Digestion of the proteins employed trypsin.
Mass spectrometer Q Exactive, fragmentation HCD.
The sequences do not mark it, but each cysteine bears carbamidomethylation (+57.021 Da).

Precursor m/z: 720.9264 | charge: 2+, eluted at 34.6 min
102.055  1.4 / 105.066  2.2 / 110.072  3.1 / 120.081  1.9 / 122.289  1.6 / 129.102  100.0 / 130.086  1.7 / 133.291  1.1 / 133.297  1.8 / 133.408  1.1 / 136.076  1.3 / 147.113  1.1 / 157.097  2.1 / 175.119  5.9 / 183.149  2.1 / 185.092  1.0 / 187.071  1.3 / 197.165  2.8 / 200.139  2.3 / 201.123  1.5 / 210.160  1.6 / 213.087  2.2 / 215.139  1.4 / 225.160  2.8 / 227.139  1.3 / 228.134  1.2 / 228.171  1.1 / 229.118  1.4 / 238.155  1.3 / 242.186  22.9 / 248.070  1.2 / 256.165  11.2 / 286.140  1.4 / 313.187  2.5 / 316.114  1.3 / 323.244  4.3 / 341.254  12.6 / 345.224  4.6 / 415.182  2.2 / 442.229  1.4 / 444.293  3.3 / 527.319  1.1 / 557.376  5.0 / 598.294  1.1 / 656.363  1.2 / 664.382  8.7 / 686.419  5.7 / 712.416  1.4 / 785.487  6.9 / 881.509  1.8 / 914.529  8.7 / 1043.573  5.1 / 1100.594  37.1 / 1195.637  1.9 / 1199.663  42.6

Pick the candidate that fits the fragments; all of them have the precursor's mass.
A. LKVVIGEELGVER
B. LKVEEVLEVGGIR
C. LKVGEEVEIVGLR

LKVGEEVEIVGLR, option C.

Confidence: 99%
Explained peaks: y1 +R (175.119), y3 +GL (345.224), y4 +V (444.293), y5 +I (557.376), y6 +E (686.419), y7 +V (785.487), y8 +E (914.529), y9 +E (1043.573), y10 +G (1100.594), y11 +V (1199.663), y12²⁺ +K (664.382), b2 +LK (242.186), b3 +V (341.254), b5 +GE (527.319), b6 +E (656.363), b2-NH3 (225.160), b3-H2O (323.244), parent-NH3²⁺ (712.416), internal VG-CO (129.102), internal VG (157.097), internal GE (187.071), internal EV-CO (201.123), internal KV (228.171), internal EV (229.118), internal VGE (286.140), internal GEE (316.114), internal VGEE (415.182), E immonium (102.055)